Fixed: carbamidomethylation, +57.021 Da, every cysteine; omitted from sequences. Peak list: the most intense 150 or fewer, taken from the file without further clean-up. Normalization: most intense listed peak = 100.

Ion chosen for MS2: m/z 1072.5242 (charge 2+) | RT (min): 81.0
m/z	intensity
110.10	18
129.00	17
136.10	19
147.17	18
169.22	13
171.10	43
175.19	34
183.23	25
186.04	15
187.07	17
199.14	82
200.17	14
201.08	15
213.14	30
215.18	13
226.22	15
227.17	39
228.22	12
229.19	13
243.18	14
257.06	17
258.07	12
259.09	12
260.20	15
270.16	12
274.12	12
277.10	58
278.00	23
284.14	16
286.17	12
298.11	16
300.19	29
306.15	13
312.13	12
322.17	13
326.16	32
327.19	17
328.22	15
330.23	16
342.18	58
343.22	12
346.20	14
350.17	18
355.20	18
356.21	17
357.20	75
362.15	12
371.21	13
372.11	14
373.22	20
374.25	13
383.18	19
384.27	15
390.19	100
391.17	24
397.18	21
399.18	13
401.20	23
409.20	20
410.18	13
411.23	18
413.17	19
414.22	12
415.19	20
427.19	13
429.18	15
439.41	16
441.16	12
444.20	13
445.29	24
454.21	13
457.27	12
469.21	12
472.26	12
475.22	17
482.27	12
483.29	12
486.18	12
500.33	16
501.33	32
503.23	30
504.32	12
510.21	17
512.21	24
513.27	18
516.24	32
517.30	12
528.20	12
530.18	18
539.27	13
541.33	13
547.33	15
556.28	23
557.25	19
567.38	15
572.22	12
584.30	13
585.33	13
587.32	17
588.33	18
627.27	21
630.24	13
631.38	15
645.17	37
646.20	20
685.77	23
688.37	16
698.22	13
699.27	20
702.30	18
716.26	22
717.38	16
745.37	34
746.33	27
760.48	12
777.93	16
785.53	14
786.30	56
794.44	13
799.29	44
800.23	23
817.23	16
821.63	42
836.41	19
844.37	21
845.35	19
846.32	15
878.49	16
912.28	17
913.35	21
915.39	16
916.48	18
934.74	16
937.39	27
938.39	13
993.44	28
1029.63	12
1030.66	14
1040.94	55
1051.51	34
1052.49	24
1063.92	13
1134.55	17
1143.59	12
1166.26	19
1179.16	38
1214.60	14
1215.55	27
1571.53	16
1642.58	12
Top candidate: M[+15.9949]ELIAPAHVDNPFHFSFR - secure, 98%
Chemical formula: C99H142N26O26S | Calculated monoisotopic mass: 2143.0309 Da | Bond coverage: 8 of 17 | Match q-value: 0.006
Peak assignments: 390.19 = b3; 277.10 = b2; 821.63 = y14^2; 175.19 = y1; 1051.51 = y8; 503.23 = b4; 937.39 = y7; 1052.49 = y8 iso1; 556.28 = y4 or b5-H2O; 409.20 = y3; 110.10 = imm H; 475.22 = a4; 372.11 = b3-H2O; 938.39 = y7 iso1; 539.27 = y4-NH3; 322.17 = y2; 362.15 = a3; 504.32 = b4 iso1

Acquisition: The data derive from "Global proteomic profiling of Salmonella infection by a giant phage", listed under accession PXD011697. Source organism: Salmonella phage SPN3US. Cells pelleted, boiled in SDS buffer, separated on 12% SDS-PAGE, each lane cut into six slices, reduced (TCEP), alkylated (iodoacetamide), trypsin digested in gel; HPLC-ESI-MS/MS on Orbitrap Fusion Lumos. The sample: material: cells; medium: M9CA medium with glucose. Enzyme: trypsin. Mass spectrometer used: Orbitrap Fusion Lumos. Fragment m/z values are accurate only to about 0.5.